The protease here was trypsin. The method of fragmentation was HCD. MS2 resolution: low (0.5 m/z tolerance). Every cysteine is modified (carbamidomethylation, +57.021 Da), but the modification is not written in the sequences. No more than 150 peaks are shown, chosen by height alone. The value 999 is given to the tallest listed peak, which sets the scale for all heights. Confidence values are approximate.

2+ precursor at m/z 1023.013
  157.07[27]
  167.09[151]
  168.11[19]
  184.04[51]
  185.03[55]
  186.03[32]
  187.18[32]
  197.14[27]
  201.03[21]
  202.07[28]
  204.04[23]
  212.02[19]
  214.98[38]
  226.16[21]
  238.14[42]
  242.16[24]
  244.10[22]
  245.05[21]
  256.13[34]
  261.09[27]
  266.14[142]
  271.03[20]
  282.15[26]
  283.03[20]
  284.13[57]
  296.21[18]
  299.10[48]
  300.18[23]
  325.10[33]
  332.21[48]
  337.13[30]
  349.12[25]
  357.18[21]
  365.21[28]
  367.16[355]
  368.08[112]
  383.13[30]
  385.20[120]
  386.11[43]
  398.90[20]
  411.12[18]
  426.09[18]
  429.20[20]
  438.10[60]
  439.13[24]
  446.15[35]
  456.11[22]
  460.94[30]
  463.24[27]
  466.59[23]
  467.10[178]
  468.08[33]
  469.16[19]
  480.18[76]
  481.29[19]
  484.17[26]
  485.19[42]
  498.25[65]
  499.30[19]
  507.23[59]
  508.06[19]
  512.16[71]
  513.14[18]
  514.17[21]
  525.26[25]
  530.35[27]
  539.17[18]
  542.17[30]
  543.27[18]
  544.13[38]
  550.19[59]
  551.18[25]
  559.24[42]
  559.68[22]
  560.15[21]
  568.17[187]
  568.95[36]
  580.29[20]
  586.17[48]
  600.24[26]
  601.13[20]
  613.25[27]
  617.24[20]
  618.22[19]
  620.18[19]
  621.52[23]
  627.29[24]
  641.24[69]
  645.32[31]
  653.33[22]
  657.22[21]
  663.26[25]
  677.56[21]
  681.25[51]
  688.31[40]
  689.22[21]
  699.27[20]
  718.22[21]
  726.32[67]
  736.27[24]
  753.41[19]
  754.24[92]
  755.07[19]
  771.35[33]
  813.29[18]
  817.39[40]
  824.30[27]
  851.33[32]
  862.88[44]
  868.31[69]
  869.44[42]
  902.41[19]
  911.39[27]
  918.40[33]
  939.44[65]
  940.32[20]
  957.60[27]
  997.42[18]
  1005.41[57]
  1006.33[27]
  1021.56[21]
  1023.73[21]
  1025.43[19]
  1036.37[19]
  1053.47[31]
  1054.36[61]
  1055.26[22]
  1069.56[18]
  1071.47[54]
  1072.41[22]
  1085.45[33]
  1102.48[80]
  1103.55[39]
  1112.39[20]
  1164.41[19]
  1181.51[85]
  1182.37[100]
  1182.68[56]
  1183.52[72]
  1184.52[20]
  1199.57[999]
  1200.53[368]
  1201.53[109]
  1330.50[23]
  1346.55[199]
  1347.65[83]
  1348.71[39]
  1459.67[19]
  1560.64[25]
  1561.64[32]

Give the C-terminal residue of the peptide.
Lysine, written K.

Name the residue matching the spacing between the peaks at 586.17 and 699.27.
The gap comes to 113.10. The residue that fits is leucine or isoleucine (L/I), residue mass 113.08.

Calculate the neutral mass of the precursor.
Using (m/z − 1.00728) × 2, the mass is 2044.011 Da.

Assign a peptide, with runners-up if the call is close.
[Carbamyl]-SAPSVTLFPPSTEELNANK (fairly high, 90%)

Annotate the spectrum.
1199.57 y11 | 1200.53 y11 isotope | 1346.55 y12 | 568.17 b6-H2O | 467.10 b5-H2O | 1182.37 y11-NH3 | 1181.51 y11-H2O | 1347.65 y12 isotope | 1102.48 y10 | 1005.41 y9 | 184.04 b2-H2O | 681.25 b7-H2O | 299.10 b3 | 332.21 y3 | 586.17 b6 | 485.19 b5 | 559.24 y5 | 817.39 y7 | 688.31 y6 | 1103.55 y10 isotope | 446.15 y4 | 1085.45 y10-NH3 | 918.40 y8 | 468.08 b5-H2O isotope | 202.07 b2 | 261.09 y2 | 1006.33 y9 isotope | 244.10 y2-NH3 | 689.22 y6 isotope | 271.03 a3 | 699.27 b7 | 429.20 y4-NH3